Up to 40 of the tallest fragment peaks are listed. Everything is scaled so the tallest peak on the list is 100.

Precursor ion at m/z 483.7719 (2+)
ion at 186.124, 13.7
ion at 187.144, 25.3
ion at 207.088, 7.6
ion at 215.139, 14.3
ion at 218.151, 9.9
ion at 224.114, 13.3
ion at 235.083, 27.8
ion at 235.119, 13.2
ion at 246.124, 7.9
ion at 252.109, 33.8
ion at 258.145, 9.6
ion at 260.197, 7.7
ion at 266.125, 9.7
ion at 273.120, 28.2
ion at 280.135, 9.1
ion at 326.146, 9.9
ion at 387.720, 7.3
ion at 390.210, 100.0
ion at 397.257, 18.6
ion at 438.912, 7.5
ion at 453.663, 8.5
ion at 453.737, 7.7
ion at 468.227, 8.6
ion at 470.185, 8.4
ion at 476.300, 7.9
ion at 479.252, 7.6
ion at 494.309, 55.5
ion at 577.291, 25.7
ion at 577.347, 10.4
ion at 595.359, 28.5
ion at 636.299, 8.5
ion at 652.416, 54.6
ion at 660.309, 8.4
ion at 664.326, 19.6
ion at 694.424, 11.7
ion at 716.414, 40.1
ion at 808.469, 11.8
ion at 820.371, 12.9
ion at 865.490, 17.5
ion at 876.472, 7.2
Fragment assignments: {"260.197": "y2 +LK", "397.257": "y3 +H", "494.309": "y4 +P", "595.359": "y5 +T", "694.424": "y6 +V", "808.469": "y7 +N", "865.490": "y8 +G", "273.120": "b3 +TGN", "476.300": "y4-H2O", "577.347": "y5-H2O"}
Potential peptides:
  TGNVTPHLK (confidence 0.99)
PTMs: none | Molecular formula: C42H71N13O13 | Calculated monoisotopic mass: 965.5294 Da | Error: -0.2 ppm | Share of listed intensity explained: 27% | Backbone bonds with an ion: 7 of 8 | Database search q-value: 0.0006 | Taxon: Saccharomyces cerevisiae | Observed mass: 965.529 Da | Stretches of unproven order: L8-K9

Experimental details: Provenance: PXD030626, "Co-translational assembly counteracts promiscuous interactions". Organism of origin: Saccharomyces cerevisiae. Recorded for this sample: material: affinity pull-down eluate. Proteins were digested with trypsin. Measured on Orbitrap Fusion Lumos. Where isotope peaks gave a fragment's charge, it was converted to its singly charged m/z.